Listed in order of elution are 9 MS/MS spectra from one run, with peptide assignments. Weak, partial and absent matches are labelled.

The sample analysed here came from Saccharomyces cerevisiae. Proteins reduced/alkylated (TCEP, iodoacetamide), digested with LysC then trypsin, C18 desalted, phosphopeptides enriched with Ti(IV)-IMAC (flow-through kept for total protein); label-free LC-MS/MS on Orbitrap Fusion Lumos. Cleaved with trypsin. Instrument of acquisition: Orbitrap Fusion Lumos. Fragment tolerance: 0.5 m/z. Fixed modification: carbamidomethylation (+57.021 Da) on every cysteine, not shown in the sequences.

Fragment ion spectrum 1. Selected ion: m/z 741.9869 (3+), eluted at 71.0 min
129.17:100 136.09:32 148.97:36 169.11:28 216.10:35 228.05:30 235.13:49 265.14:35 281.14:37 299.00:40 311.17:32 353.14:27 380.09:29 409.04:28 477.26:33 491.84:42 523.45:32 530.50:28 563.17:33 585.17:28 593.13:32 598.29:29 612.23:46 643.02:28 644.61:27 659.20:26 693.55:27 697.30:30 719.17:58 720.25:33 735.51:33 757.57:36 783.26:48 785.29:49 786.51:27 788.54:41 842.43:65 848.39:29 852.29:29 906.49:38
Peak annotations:
mz,ion
409.04,y(3)
783.26,y(6)
612.23,y(10)²⁺
235.13,b(2)
852.29,y(7)-H3PO4
380.09,b(3)-H2O
523.45,y(4) or y(13)³⁺
136.09,imm Y
Leading candidate: HPYEEFPTGSKS[Phospho]PYNM[Oxidation]SR picked at isotope +1
Probability correct: 0.75
Competing matches: HPYEEFPTGS[Phospho]KSPYNM[Oxidation]SR picked at isotope +1 [0.10]

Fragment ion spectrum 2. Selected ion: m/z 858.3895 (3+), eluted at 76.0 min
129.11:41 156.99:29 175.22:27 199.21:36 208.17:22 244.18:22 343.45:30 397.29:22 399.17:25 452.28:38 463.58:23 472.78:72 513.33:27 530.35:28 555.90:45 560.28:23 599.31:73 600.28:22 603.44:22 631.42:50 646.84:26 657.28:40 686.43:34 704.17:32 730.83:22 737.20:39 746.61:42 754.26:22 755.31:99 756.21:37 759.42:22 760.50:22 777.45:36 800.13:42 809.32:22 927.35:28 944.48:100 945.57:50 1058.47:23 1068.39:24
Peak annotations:
mz,ion
397.29,y(3)
199.21,y(3)²⁺
631.42,y(5)
746.61,y(6)
944.48,y(8)
472.78,y(8)²⁺
1058.47,y(9)
704.17,y(13)²⁺
399.17,b(3)
599.31,b(5)
686.43,b(6)
759.42,y(14)-H2O²⁺
755.31,b(7)-H3PO4
1068.39,b(10)-H3PO4
129.11,a(1) or y(1)-H2O
600.28,b(5) 13C
756.21,b(7)-H3PO4 13C
945.57,y(8) 13C
Leading candidate: RNQSLSS[Phospho]PSESSSSNPTDFSHIK picked at isotope +1
Probability correct: 0.50
Competing matches: RNQSLSSPS[Phospho]ESSSSNPTDFSHIK picked at isotope +1 [0.10]; RNQSLSSPSES[Phospho]SSSNPTDFSHIK picked at isotope +1 [0.10]; RNQSLSSPSESSSS[Phospho]NPTDFSHIK picked at isotope +1 [0.05]

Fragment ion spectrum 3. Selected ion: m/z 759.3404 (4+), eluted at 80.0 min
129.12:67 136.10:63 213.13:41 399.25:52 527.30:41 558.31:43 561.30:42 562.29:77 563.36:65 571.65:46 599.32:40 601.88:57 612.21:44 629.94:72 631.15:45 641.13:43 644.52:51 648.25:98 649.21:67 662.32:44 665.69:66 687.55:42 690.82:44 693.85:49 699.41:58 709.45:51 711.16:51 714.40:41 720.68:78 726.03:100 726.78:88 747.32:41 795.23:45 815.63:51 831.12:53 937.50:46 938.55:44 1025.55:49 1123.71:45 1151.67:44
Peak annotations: nothing assigned
Leading candidate: unidentified

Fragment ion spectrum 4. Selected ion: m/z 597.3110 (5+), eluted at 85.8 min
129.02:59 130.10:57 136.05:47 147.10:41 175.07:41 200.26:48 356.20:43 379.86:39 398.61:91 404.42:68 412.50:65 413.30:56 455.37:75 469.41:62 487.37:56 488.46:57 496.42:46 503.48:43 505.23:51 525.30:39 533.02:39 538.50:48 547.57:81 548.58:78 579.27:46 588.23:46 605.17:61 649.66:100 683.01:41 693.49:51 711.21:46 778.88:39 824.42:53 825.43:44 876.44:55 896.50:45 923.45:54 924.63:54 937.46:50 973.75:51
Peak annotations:
mz,ion
147.10,y(1)
605.17,y(5)
579.27,y(15)³⁺
973.75,y(18)²⁺
649.66,y(18)³⁺
923.45,b(8)
896.50,y(8) or y(16)²⁺
Leading candidate: KTTTS[Phospho]PINIPGGNRDNLIIGPHSHSFK picked at isotope +1
Probability correct: 0.60
Competing matches: KTTT[Phospho]SPINIPGGNRDNLIIGPHSHSFK picked at isotope +1 [0.10]; KT[Phospho]TTSPINIPGGNRDNLIIGPHSHSFK picked at isotope +1 [0.10]; KTT[Phospho]TSPINIPGGNRDNLIIGPHSHSFK picked at isotope +1 [0.10]

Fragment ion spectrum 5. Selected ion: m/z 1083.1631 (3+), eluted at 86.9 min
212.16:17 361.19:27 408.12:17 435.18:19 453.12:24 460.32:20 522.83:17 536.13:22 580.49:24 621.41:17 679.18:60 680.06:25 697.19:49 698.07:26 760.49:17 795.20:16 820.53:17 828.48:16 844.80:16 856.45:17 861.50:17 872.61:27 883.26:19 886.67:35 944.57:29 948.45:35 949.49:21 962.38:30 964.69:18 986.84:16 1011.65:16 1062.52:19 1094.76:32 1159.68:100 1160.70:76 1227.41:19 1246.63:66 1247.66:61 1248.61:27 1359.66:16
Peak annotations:
mz,ion
361.19,y(3)
460.32,y(4)
760.49,y(7)
861.50,y(8)
948.45,y(9)
1062.52,y(10)
1159.68,y(11)
580.49,y(11)²⁺
1246.63,y(12)
1359.66,y(13)
1227.41,y(23)²⁺
453.12,b(4)
697.19,b(6)
944.57,b(17)²⁺
435.18,b(4)-H2O
962.38,b(9)-H3PO4
679.18,b(6)-H2O or b(12)²⁺
698.07,b(6) 13C
949.49,y(9) 13C
1160.70,y(11) 13C
1247.66,y(12) 13C
Leading candidate: EDAHEDPVS[Phospho]PKAGSEEEISPNSTSNVVVSR picked at isotope +1
Probability correct: 0.45
Competing matches: EDAHEDPVSPKAGS[Phospho]EEEISPNSTSNVVVSR picked at isotope +1 [0.40]; EDAHEDPVSPKAGSEEEIS[Phospho]PNSTSNVVVSR picked at isotope +1 [0.05]

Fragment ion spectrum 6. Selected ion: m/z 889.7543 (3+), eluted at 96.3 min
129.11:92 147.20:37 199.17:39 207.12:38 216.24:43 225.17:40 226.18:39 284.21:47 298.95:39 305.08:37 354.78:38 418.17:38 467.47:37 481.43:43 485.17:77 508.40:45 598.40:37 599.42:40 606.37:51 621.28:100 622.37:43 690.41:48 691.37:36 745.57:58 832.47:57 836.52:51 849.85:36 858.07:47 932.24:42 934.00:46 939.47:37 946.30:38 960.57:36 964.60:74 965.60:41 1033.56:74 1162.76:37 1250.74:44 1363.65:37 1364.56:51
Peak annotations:
mz,ion
147.20,y(1)
284.21,y(2)
485.17,y(4)
598.40,y(5)
745.57,y(6)
832.47,y(7)
946.30,y(8)
1033.56,y(9)
1162.76,y(10)
1363.65,y(12)
305.08,b(2)
606.37,b(5)
129.11,y(1)-H2O
207.12,b(2)-H3PO4
354.78,b(7)-H3PO4²⁺
836.52,b(8)-H3PO4
964.60,b(9)-H3PO4
621.28,y(16)³⁺ or b(6)-H3PO4
965.60,b(9)-H3PO4 13C
Leading candidate: S[Phospho]HTSLLSQQLQNSESNSFISNHK picked at isotope +1
Probability correct: 0.35
Competing matches: SHTS[Phospho]LLSQQLQNSESNSFISNHK picked at isotope +1 [0.30]; SHT[Phospho]SLLSQQLQNSESNSFISNHK picked at isotope +1 [0.25]; SHTSLLS[Phospho]QQLQNSESNSFISNHK picked at isotope +1 [0.10]

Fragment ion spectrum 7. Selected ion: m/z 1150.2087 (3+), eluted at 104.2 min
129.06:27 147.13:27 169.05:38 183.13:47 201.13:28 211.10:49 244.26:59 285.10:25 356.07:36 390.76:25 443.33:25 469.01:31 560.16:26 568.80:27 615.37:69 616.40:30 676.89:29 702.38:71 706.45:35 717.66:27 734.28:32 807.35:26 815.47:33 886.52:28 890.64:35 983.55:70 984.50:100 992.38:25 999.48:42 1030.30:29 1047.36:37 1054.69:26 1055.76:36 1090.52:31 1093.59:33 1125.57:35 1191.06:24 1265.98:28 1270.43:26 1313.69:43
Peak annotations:
mz,ion
147.13,y(1)
615.37,y(5)
702.38,y(6)
815.47,y(7)
886.52,y(8)
983.55,y(9)
1054.69,y(10)
1125.57,y(11)
1313.69,y(13)
285.10,b(5)²⁺
129.06,y(1)-H2O
443.33,a(4)
616.40,y(5) 13C
Leading candidate: DVQKPS[Phospho]DGPSATASENEQAAASTAAPALSPEEIK picked at isotope +1
Probability correct: 0.30
Competing matches: DVQKPSDGPS[Phospho]ATASENEQAAASTAAPALSPEEIK picked at isotope +1 [0.25]; DVQKPSDGPSATAS[Phospho]ENEQAAASTAAPALSPEEIK picked at isotope +1 [0.15]; DVQKPSDGPSAT[Phospho]ASENEQAAASTAAPALSPEEIK picked at isotope +1 [0.15]

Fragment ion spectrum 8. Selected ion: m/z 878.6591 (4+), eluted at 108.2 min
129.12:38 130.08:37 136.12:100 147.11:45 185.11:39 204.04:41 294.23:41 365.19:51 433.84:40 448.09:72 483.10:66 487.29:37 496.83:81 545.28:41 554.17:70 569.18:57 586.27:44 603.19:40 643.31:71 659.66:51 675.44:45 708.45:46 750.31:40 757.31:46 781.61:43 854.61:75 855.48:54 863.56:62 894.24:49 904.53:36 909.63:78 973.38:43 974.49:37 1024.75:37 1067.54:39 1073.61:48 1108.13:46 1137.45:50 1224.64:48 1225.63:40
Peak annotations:
mz,ion
147.11,y(1)
904.53,y(8)
1067.54,y(9)
487.29,b(3)
643.31,b(5)
496.83,b(8)²⁺
863.56,b(14)²⁺
545.28,b(5)-H3PO4
757.31,b(7)-H3PO4
675.44,b(12)-H3PO4²⁺
129.12,a(1) or y(1)-H2O
136.12,imm Y
Leading candidate: RYS[Phospho]GVPDHVNLEDYIEQPHNYPTMQNSVK picked at isotope +1
Probability correct: 0.85

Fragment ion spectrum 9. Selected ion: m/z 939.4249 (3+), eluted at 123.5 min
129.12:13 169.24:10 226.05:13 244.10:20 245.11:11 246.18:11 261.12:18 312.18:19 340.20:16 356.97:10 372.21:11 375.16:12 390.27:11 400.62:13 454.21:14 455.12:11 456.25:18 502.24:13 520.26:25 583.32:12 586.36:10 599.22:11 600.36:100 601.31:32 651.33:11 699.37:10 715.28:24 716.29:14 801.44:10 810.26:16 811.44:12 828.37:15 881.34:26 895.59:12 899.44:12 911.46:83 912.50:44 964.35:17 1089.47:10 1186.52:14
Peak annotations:
mz,ion
261.12,y(2)
390.27,y(3)
600.36,y(5)
911.46,y(8)
456.25,y(8)²⁺
226.05,b(4)²⁺
828.37,b(7)
899.44,b(8)
1186.52,b(11)
129.12,y(1)-H2O
244.10,y(2)-NH3
372.21,y(3)-H2O
583.32,y(5)-NH3
520.26,b(5)-H3PO4
810.26,b(7)-H2O
801.44,b(8)-H3PO4
881.34,b(8)-H2O
715.28,b(6) or y(6)
601.31,y(5) 13C
912.50,y(8) 13C
Leading candidate: EALHS[Phospho]PLADGDMNEMNVPVDPLENK picked at isotope +1
Probability correct: 0.90